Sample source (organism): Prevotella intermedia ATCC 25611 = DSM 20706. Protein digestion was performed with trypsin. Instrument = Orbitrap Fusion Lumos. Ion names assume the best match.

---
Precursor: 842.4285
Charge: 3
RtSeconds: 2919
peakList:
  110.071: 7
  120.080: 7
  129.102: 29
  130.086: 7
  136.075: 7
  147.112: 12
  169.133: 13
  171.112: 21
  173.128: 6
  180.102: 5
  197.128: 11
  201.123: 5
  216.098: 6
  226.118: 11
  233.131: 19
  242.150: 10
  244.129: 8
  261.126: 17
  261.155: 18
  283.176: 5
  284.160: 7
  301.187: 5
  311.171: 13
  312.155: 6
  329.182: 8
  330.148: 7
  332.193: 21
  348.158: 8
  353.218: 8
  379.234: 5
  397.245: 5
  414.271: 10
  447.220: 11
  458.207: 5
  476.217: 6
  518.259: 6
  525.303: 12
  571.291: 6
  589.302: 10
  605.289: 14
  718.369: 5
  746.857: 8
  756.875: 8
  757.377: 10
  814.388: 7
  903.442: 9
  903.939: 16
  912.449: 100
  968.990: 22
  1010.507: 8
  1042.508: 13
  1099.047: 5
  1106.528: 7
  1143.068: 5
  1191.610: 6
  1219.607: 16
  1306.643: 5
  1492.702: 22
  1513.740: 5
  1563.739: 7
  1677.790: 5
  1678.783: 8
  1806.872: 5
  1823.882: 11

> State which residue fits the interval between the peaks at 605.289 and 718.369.
The residue mass of leucine or isoleucine (L/I) is 113.084, which matches the gap of 113.080.

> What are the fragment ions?
120.080 imm(F), 129.102 y1-18, 130.086 y1-17, 147.112 y1, 169.133 internal PV-28, 171.112 b2, 173.128 internal SL-28, 197.128 internal PV, 201.123 internal SL, 216.098 internal GAS, 233.131 internal LM[+15.9949]-28, 242.150 b3, 244.129 y2-17, 261.126 internal LM[+15.9949], 261.155 y2, 301.187 a4, 311.171 b4-18, 312.155 internal PVD, 329.182 b4, 330.148 internal SLM[+15.9949]-18, 332.193 y3, 348.158 internal SLM[+15.9949], 447.220 y4, 518.259 y5, 525.303 b6-64, 571.291 b6-18, 589.302 b6, 605.289 y6, 718.369 y7, 756.875 y13^2+, 757.377 y13^2+ isotope, 814.388 y14^2+, 903.442 y16-18^2+, 903.939 y16-17^2+, 912.449 y16^2+, 968.990 y17^2+, 1010.507 y18-64^2+, 1042.508 y18^2+, 1099.047 y19^2+, 1219.607 y11-17, 1806.872 y16-17, 1823.882 y16

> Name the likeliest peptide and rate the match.
LGASLM[+15.9949]IPVDEFNRFTISADANK
Match confidence: confident, 99%
Runners-up: none

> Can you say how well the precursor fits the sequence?
Theoretical m/z 842.4283; mass error +0.2 ppm.